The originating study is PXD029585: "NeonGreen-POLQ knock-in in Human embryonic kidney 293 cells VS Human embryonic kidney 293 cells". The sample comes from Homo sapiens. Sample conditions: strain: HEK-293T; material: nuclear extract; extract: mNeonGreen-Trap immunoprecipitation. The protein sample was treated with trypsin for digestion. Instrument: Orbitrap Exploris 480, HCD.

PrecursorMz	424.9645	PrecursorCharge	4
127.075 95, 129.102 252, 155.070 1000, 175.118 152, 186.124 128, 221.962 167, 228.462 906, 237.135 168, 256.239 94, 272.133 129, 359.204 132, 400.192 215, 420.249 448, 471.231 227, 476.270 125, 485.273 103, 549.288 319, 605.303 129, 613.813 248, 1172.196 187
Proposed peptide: RDQAEEEPNRIPSR [high]
Mods: none
Elemental formula: C68H113N25O26
Bonds covered: 7 of 13
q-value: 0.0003
Organism: Homo sapiens
Neutral mass: 1695.829 Da
Order not shown by the fragments: R1-D2, P8-I11, P12-S13
Identified fragments: 175.12: y1 | 272.13: b2 | 359.20: y3 | 400.19: b3 | 420.25: y7^2 | 471.23: b4 | 549.29: y9^2 | 605.30: y10-NH3^2 | 613.81: y10^2